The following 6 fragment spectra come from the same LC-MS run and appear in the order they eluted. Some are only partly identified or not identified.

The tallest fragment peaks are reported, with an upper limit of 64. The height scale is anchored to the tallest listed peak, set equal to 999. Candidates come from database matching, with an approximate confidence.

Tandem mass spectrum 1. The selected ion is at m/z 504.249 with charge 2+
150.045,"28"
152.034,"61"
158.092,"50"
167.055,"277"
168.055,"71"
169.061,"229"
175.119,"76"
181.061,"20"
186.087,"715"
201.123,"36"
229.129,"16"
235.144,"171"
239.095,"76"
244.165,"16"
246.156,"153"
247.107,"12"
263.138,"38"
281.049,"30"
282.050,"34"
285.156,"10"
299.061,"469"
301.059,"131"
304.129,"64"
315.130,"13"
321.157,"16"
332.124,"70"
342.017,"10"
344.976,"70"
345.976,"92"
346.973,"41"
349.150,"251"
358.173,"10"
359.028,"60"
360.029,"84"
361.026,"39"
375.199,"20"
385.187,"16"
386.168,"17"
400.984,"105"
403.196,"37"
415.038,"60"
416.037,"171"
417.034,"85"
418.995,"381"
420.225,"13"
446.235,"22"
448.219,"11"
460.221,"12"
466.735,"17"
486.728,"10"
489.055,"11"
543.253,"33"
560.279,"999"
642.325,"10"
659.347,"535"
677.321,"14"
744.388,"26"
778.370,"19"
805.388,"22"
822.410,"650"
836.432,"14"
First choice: none found

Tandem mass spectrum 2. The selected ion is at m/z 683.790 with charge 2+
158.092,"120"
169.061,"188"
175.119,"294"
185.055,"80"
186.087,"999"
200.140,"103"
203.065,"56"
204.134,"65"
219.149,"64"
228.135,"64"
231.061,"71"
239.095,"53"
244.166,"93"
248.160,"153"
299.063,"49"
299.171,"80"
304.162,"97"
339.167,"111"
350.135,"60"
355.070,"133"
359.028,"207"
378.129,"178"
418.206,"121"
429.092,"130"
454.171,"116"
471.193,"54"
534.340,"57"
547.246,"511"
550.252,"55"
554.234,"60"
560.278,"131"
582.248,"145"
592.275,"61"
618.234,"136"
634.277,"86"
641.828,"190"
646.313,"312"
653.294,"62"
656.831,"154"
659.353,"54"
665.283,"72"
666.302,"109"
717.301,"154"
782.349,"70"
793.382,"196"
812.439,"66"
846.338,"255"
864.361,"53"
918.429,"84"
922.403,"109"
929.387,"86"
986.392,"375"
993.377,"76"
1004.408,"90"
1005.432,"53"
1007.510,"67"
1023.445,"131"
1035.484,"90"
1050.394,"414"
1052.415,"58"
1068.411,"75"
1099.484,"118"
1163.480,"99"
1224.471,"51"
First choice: DSELM(+15.99)EEVNER 75%; else something else 25%
Identified fragments: y1-17 158.092 | y1 175.119 | b2-18 185.055 | b2 203.065 | y2 304.162 | y3 418.206 | y5 646.313 | y7 922.403 | y8 1035.484

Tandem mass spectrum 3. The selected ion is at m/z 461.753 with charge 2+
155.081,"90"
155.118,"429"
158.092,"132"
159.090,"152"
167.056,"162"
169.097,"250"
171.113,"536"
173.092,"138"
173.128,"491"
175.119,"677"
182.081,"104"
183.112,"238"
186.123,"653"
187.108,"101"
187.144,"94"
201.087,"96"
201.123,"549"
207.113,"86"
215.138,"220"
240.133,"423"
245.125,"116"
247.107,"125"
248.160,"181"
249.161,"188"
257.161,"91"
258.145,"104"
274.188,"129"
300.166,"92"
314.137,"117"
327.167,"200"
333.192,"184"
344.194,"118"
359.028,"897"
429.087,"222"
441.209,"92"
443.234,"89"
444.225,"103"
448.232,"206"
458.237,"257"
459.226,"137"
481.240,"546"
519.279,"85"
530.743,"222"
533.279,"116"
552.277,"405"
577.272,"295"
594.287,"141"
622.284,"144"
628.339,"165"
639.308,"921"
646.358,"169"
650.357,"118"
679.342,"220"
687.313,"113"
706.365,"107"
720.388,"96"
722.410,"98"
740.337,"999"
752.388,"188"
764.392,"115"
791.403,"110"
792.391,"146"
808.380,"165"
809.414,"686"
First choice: AVIFETSR 35%; else something else 65%
Identified fragments: y1-17 158.092 | b2 171.113 | y1 175.119 | y2-17 245.125 | y5-17 622.284 | y5 639.308 | y6 752.388

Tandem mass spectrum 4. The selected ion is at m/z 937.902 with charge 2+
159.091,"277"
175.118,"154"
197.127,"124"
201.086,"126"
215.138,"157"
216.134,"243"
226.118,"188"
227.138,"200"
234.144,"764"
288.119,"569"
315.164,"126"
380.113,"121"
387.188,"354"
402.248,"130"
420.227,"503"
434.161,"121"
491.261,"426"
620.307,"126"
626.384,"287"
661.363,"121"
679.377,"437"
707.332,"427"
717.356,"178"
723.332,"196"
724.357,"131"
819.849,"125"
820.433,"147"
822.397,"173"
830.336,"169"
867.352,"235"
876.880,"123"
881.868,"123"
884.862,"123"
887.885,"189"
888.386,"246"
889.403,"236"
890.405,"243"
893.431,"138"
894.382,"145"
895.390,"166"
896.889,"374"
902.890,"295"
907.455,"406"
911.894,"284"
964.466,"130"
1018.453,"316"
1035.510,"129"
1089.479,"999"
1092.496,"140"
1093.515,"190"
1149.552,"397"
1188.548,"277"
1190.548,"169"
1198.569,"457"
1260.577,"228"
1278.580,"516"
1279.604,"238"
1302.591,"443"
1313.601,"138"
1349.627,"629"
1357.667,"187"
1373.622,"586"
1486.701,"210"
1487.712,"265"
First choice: not identified

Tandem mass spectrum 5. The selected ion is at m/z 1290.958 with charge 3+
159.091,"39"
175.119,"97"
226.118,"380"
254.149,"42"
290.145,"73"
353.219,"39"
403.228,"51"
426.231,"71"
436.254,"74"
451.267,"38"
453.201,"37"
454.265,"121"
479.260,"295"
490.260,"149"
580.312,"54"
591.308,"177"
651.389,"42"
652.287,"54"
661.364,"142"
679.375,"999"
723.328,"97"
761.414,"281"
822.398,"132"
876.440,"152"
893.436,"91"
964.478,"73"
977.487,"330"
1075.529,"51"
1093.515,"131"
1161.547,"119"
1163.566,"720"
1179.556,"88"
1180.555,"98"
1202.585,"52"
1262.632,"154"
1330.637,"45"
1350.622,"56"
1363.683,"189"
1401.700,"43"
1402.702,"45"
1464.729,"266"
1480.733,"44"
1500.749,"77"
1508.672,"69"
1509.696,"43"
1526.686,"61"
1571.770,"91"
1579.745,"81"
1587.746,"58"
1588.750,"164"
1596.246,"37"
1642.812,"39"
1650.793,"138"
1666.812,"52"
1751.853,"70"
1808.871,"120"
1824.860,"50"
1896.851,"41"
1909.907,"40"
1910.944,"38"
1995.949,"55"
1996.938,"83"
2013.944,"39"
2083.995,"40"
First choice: not identified

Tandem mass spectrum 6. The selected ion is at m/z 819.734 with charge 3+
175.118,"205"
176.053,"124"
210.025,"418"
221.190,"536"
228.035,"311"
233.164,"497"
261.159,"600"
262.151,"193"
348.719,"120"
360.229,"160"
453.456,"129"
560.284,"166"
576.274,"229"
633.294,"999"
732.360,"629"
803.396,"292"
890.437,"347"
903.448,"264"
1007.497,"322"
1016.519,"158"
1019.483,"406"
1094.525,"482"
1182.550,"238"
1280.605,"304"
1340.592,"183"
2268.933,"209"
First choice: no peptide assigned

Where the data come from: The sample originates from Nicotiana benthamiana. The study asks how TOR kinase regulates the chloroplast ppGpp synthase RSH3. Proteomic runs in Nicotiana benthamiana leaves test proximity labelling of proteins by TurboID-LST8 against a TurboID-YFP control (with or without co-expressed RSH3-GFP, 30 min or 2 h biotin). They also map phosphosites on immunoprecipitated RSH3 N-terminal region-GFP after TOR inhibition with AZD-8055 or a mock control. The sample: material: leaf; treatment: biotin labelling; time: 2 h; extract: streptavidin enrichment of biotinylated proteins. Proteolysis was carried out with trypsin. Fragmentation was carried out by HCD, with Q Exactive as the instrument.